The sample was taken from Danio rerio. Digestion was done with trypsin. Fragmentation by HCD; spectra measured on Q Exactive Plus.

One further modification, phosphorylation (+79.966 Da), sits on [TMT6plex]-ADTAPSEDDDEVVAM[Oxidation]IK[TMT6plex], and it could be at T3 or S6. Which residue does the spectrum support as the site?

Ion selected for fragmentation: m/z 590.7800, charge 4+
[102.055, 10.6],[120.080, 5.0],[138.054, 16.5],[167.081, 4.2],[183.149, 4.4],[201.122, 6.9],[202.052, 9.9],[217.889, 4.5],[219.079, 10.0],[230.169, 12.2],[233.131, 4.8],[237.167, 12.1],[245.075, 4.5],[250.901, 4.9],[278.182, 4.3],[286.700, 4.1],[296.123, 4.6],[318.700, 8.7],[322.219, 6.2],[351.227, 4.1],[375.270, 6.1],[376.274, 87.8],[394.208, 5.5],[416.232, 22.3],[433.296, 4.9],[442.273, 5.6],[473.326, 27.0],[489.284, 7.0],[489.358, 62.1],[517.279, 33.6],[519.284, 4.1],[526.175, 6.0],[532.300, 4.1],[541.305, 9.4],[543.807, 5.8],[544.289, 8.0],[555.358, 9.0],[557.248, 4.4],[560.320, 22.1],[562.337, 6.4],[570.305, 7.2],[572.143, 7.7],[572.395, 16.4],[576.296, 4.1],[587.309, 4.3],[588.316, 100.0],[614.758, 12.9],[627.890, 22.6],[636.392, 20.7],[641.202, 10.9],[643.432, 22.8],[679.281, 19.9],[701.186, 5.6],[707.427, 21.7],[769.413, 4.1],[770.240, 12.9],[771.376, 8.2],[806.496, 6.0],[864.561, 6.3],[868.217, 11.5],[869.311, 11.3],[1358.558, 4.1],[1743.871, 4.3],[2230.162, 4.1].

The observation of b3 at 517.279 and b4 at 588.316 is consistent with S6 and inconsistent with T3. So it is S6: [TMT6plex]-ADTAPS[Phospho]EDDDEVVAM[Oxidation]IK[TMT6plex].

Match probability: 0.99
Annotated peaks: imm. E (102.055), internal AM[Oxidation] (219.079), tag ion (230.169), internal ED (245.075), y3-CH4SO^2+ (286.700), y3^2+ (318.700), y1 (376.274), b2 (416.232), a3 (489.284), y2 (489.358), b3 (517.279), a4 (560.320), b4-H2O (570.305), y3-CH4SO (572.395), b4 (588.316), y3 (636.392), y4-CH4SO (643.432), y4 (707.427), y5 (806.496)